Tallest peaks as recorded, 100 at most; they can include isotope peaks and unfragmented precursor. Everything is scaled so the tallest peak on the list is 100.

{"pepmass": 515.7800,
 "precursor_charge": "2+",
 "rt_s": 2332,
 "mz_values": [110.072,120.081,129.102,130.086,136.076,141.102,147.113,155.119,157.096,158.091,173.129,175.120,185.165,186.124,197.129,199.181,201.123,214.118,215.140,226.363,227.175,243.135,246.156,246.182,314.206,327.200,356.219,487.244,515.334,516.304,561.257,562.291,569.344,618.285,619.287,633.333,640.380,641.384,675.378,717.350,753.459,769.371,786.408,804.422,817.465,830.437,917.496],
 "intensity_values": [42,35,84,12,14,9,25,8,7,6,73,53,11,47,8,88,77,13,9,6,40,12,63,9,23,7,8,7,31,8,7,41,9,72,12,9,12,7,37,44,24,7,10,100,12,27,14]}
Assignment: SLLVGAEDAR, 99%
PTMs: none; Calculated mass: 1029.5455 Da; Precursor mass error: -0.0 ppm; Share of listed intensity explained: 36%; Cleavages seen: 6 of 9; Source protein: BBSome complex member BBS2 (BBS2, Q9BXC9); Organism: Homo sapiens; Observed mass: 1029.545 Da
Matched peaks:
| m/z | ion |
|---|---|
| 158.09 | y1-NH3 |
| 173.13 | a2 |
| 175.12 | y1 |
| 201.12 | b2 |
| 246.16 | y2 |
| 314.21 | b3 |
| 561.26 | y5 |
| 618.29 | y6 |
| 619.29 | y6+i |
| 717.35 | y7 |
| 830.44 | y8 |
Looks chimeric with: ILELSTQAR (2+), giving b2 227.18, b3 356.22, y5 562.29, y6 675.38, y7 804.42

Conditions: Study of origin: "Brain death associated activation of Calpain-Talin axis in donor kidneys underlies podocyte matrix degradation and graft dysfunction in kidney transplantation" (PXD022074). Biological source: Homo sapiens. Recorded for this sample: run type: fraction series; material: kidney cortex biopsy, pooled; fraction: gel slice 09. Protease: trypsin. Mass spectrometer used: Q Exactive HF.